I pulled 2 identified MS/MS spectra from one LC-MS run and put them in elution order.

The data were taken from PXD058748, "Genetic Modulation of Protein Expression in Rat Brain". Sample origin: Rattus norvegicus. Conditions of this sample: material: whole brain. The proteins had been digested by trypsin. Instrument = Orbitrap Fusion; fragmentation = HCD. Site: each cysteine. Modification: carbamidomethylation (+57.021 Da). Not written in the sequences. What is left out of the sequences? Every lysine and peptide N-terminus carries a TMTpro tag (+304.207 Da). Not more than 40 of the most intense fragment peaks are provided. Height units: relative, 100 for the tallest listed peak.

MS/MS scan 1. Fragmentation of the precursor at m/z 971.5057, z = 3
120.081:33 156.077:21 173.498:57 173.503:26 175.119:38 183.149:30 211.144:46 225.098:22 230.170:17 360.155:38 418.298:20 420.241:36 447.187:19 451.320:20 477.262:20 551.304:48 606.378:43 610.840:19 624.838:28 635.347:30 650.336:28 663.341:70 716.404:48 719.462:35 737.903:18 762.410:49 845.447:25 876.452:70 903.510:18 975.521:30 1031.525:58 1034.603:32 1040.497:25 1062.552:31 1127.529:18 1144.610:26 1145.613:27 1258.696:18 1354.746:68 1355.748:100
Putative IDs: {"DGWVNVSPFDHPLIWEGNASLVR": "very strong, 99%"}
Annotation:
Imm-F: 120.081
y1: 175.119
PL-CO internal: 183.149
PL internal: 211.144
PFD internal: 360.155
b1: 420.241
SPFD internal: 447.187
b2: 477.262
a3: 635.347
b3: 663.341
y7: 716.404
b4: 762.410
y8: 845.447
b5: 876.452
b6: 975.521
y9: 1031.525
b7: 1062.552
y10: 1144.610
y10 iso1: 1145.613
y12: 1354.746
y12 iso1: 1355.748

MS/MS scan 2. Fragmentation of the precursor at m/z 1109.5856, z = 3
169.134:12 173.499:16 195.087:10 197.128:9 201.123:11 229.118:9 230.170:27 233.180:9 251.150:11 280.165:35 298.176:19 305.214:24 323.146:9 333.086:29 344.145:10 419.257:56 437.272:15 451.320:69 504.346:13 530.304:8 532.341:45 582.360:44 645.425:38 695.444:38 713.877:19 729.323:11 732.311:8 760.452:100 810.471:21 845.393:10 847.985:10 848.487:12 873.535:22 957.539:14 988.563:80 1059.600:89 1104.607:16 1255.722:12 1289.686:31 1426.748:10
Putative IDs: {"NLLDIDAPVTVCGDIHGQFFDLMK": "very strong, 99%"}
Annotation:
PV-CO internal: 169.134
HG internal: 195.087
PV internal: 197.128
VT internal: 201.123
LD internal: 229.118
IH internal: 251.150
PVT-H2O internal: 280.165
PVT internal: 298.176
cleaved tag: 305.214
HGQ internal: 323.146
CGD internal: 333.086
DID internal: 344.145
b1: 419.257
y1: 451.320
a2: 504.346
b2: 532.341
y2: 582.360
b3: 645.425
y3: 695.444
y9++: 713.877
b4: 760.452
y4: 810.471
b5: 873.535
y5: 957.539
b6: 988.563
b7: 1059.600
y6: 1104.607
b9: 1255.722
y8: 1289.686
y9: 1426.748